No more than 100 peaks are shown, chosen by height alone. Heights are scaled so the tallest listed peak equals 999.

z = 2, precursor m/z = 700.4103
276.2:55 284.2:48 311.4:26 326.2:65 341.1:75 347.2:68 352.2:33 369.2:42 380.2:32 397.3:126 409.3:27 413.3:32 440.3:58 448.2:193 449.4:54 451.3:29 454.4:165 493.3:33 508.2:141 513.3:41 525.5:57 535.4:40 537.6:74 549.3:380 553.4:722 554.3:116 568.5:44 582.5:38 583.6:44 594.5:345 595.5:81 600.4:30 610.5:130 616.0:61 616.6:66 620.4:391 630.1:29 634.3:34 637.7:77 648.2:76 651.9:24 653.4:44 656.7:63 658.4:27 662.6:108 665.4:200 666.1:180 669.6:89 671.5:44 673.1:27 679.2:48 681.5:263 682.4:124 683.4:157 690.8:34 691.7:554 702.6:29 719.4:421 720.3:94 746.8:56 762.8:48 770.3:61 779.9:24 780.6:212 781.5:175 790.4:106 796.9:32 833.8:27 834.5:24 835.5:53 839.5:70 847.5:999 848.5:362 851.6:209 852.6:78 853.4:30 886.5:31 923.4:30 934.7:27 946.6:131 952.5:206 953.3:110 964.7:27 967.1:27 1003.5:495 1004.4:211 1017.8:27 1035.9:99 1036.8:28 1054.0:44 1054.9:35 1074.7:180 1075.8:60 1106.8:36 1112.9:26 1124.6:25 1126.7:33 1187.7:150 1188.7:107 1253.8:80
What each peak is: 276.2 [y2 +EK], 347.2 [y3 +A], 448.2 [y4 +T], 549.3 [y5 +T], 620.4 [y6 +A], 719.4 [y7 +V], 790.4 [y8 +A], 847.5 [y9 +G], 946.6 [y10 +V], 1003.5 [y11 +G], 1074.7 [y12 +A], 1187.7 [y13 +L], 594.5 [y13 2+], 326.2 [b3 +VLL], 397.3 [b4 +A], 454.4 [b5 +G], 553.4 [b6 +V], 610.5 [b7 +G], 681.5 [b8 +A], 780.6 [b9 +V], 851.6 [b10 +A], 952.5 [b11 +T], 1253.8 [b14 +TAE], 535.4 [b6-H2O], 934.7 [b11-H2O], 369.2 [a4], 525.5 [a6], 653.4 [a8], 691.7 [p-H2O 2+], 449.4 [y4 iso1], 554.3 [b6 iso1], 682.4 [b8 iso1], 720.3 [y7 iso1], 848.5 [y9 iso1], 852.6 [b10 iso1], 953.3 [b11 iso1], 1004.4 [y11 iso1], 1075.8 [y12 iso1], 1188.7 [y13 iso1]
Candidate: VLLAGVGAVATTAEK [99%]
Mods: none; Formula: C62H110N16O20; Precursor mass error: -1.6 ppm; Bonds covered: 13 of 14; Source protein: Phasin family protein (B2M23_01605, A0AAC9QRB7); Order taken from the database: V1-L2

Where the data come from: The sample derives from Eubacterium limosum. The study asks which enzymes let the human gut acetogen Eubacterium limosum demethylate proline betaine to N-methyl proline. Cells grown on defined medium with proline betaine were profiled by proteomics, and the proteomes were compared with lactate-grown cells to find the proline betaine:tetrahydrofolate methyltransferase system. Experimental condition: strain: ATCC 8486; material: cells; medium: defined medium with 50 mM proline betaine; treatment: growth substrate proline betaine. For digestion, trypsin was used. The data come from Orbitrap Fusion. Fragment m/z values are accurate only to about 0.5.